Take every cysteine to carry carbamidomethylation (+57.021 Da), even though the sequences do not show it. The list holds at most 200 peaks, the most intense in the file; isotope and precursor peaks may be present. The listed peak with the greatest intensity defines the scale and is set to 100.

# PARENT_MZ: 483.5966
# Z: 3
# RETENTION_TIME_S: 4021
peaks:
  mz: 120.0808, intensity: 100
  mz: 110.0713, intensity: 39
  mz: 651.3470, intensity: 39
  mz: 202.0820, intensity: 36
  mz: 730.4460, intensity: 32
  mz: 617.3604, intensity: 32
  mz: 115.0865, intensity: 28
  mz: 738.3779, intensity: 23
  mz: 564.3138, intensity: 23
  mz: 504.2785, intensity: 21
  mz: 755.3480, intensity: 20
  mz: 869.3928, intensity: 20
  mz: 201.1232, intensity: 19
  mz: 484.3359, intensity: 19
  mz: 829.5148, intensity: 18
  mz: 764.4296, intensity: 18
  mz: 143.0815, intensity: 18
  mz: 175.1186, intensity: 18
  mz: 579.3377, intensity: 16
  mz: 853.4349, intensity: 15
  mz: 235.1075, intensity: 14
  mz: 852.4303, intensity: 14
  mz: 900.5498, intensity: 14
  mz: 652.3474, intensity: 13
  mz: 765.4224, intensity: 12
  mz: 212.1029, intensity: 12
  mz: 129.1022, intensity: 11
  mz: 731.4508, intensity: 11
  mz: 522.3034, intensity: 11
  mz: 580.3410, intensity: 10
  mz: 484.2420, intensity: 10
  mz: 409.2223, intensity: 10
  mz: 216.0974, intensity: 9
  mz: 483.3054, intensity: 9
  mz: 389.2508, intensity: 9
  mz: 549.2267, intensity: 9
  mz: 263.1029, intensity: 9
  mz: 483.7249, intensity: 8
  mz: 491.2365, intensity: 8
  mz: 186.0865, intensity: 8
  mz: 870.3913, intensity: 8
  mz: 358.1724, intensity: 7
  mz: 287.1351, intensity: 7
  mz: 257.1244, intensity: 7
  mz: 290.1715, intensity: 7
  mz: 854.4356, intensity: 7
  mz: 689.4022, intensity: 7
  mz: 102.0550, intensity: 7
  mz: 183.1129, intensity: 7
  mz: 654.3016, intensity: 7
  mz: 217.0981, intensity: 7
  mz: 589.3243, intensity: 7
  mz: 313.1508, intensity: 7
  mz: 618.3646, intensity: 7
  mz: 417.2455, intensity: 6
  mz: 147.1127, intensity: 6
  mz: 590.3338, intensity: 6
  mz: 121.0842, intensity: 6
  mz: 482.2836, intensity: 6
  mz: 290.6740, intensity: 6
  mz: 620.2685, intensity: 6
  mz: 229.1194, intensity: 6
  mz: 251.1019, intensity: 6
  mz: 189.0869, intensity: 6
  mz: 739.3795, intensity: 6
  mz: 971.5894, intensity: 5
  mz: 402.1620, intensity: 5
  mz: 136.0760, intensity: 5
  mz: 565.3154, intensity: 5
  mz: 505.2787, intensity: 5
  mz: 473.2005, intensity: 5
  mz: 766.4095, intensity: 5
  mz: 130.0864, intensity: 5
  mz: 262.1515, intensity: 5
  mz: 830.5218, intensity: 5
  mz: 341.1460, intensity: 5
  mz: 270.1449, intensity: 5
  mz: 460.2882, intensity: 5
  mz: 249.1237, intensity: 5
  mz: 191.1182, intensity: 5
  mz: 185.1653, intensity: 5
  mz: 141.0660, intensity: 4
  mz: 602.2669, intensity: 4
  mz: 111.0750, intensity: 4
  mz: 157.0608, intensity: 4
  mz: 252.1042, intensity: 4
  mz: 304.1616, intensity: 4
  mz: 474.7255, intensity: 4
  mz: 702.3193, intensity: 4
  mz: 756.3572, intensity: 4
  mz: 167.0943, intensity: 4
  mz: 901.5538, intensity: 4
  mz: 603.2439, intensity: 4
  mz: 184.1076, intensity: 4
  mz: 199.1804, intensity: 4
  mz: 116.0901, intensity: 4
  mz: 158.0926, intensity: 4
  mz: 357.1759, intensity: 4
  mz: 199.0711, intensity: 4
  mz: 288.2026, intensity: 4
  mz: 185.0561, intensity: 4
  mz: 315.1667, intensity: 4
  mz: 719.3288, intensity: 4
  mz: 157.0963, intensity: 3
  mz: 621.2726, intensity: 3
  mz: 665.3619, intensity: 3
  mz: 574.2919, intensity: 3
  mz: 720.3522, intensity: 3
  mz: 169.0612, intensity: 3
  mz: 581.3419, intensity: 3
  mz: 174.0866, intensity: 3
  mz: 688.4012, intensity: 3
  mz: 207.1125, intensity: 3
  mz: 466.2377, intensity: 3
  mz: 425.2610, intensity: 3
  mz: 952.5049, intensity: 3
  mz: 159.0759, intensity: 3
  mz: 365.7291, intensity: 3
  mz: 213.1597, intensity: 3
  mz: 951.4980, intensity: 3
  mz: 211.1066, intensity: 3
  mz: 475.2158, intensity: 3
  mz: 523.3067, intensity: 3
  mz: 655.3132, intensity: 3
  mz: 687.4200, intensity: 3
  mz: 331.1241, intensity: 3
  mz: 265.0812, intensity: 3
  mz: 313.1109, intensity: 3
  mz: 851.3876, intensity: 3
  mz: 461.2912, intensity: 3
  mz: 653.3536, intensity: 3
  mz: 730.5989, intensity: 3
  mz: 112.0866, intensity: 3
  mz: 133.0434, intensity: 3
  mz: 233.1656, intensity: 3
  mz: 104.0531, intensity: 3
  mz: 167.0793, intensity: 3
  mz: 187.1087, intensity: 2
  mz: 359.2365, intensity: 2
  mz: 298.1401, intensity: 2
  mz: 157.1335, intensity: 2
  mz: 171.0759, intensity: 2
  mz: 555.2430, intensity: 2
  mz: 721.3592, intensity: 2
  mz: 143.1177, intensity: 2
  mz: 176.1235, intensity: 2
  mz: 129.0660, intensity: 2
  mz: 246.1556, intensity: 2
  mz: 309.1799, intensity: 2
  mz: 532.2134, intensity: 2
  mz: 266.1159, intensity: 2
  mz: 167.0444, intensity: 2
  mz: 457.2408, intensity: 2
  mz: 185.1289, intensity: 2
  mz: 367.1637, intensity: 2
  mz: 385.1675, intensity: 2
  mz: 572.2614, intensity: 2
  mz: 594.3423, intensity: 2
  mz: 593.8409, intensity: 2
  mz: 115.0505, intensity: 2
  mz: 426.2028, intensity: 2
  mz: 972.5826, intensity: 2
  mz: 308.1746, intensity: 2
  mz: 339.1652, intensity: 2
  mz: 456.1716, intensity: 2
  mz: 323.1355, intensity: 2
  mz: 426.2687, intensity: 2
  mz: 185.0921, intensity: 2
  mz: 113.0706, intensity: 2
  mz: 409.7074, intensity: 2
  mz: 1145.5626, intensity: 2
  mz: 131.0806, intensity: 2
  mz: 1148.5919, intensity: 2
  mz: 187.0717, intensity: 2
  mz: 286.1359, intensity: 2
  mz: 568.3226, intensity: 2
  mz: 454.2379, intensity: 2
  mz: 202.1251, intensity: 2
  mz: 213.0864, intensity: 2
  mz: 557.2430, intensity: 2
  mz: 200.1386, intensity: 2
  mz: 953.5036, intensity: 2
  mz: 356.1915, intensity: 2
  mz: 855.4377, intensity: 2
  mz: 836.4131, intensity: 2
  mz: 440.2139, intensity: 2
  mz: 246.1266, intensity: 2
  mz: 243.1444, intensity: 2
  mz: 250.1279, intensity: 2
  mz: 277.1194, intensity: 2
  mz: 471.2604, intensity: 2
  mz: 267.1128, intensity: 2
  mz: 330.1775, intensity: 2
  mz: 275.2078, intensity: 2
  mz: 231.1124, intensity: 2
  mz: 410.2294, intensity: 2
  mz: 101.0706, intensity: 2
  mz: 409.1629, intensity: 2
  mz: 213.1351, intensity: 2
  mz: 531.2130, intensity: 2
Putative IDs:
1. FDTNAAVLIDNKK (99%)
PTMs: none
Chemical formula: C64H105N17O21
Calculated mass: 1447.7671 Da
Bonds covered: 10 of 12
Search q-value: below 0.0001
Observed mass: 1447.768 Da
Stretches of unproven order: F1-D2, T3-N4
Ion assignments: 120.08 imm. F | 730.45 y6 | 617.36 y5 | 504.28 y4 | 829.51 y7 | 235.11 a2 | 900.55 y8 | 129.10 y1-H2O | 731.45 y6 13C | 389.25 y3 | 549.23 b5 | 263.10 b2 | 358.17 int(DNK) | 287.14 int(TNA) | 618.36 y5 13C | 147.11 y1 | 121.08 imm. F 13C | 620.27 b6 | 971.59 y9 | 402.16 int(DTNA) | 505.28 y4 13C | 130.09 y1-NH3 | 830.52 y7 13C | 901.55 y8 13C | 603.24 b6-NH3 | 621.27 b6 13C | 365.73 y6^2 | 331.12 int(DTN) | 594.34 y11^2 13C | 593.84 y11^2 | 356.19 int(NAAV) | 275.21 y2
Another precursor seems to contribute: AANPSALDHCLIGHVSGEPGHLR, 5+, precursor 482.44. Ions: 143.08 b2 | 175.12 y1 | 257.12 b3 | 288.20 y2 | 425.26 y3 | 482.28 y4 | 579.34 y5 | 852.43 y8 | 951.50 y9

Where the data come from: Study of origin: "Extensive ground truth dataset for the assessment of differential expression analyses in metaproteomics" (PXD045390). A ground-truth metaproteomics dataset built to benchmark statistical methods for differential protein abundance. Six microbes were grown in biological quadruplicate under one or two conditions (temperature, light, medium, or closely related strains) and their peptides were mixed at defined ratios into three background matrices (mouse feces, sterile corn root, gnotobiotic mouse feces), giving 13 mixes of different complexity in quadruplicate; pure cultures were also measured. Digestion: trypsin. Peptides were fragmented with HCD and the spectra were recorded on Orbitrap Exploris 480.